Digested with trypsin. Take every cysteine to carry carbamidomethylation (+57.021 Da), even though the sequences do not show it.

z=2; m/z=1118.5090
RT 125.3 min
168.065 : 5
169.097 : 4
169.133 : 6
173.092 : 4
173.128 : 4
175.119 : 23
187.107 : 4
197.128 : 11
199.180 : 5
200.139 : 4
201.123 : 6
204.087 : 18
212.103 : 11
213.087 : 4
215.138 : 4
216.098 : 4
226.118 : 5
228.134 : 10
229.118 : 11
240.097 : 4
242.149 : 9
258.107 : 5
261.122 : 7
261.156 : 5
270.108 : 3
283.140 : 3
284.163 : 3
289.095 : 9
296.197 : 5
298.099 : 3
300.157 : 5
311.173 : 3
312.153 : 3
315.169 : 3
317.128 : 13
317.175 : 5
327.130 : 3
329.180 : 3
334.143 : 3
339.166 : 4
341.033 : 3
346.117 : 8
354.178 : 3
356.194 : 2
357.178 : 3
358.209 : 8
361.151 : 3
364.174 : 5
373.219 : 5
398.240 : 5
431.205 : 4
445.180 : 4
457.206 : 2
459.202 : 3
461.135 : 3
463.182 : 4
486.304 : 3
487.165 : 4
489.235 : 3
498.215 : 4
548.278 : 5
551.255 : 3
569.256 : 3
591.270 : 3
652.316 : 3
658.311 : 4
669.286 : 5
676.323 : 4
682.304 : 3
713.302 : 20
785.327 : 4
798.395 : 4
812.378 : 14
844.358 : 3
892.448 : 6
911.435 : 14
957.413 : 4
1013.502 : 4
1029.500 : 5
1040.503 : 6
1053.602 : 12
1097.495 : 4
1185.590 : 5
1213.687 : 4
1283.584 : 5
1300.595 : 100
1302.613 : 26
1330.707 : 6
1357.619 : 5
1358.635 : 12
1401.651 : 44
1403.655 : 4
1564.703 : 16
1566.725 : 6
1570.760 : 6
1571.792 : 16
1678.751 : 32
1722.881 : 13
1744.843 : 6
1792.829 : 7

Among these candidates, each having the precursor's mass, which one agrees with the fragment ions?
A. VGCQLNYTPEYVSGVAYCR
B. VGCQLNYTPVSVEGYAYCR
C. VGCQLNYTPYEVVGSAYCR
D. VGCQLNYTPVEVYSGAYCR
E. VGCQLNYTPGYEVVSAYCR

C fits best.

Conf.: near certain, 99%
Peaks accounted for: 175.119 is y1, 216.098 is int(GSA), 317.128 is b3, 346.117 is int(GCQ), 356.194 is int(QLN), 445.180 is b4, 459.202 is int(GCQL), 489.235 is int(PYEV), 498.215 is y3, 569.256 is y4, 713.302 is y6, 812.378 is y7, 911.435 is y8, 1040.503 is y9, 1283.584 is y11-NH3, 1300.595 is y11, 1401.651 is y12, 1564.703 is y13, 1678.751 is y14